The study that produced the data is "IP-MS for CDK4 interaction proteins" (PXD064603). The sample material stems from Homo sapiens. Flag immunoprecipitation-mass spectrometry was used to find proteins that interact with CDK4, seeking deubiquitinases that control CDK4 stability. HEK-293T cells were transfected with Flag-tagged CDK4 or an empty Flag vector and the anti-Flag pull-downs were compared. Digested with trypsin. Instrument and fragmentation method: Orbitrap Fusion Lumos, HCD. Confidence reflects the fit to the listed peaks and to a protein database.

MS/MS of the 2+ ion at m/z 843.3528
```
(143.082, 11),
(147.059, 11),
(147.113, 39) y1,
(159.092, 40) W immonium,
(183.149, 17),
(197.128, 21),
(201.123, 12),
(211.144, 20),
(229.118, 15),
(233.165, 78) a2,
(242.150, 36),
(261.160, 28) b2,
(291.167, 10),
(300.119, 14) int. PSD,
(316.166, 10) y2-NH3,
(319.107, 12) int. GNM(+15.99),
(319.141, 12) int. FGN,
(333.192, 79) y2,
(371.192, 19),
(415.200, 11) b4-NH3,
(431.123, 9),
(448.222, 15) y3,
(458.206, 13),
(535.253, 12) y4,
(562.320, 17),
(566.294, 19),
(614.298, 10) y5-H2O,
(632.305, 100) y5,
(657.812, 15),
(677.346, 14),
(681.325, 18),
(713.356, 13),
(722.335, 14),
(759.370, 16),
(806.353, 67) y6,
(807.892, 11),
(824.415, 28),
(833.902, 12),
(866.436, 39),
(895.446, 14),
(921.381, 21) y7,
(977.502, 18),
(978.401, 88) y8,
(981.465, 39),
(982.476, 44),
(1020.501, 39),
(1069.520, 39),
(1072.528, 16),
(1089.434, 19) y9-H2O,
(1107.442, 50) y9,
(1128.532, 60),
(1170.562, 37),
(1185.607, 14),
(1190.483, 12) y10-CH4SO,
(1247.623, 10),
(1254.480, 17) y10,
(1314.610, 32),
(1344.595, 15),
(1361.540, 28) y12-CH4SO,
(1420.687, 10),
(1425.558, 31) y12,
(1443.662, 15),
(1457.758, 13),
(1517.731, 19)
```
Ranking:
* LFGNM(+15.99)EGDC(+71.04)PSDWK [fairly confident, 90%]
Modified residues: oxidation on M5 and propionamide on C9
Molecular formula: C72H104N18O25S2
Monoisotopic mass: 1684.6861 Da
Precursor mass error: +2.9 ppm
Cleavages seen: 11 of 13
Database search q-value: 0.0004
Protein: Transferrin receptor protein 1 (TFRC, P02786)
Protein positions: 345-358
Protein's organism: Homo sapiens
Neutral mass: 1684.691 Da
Residues the ladder does not order: L1-F2, G3-N4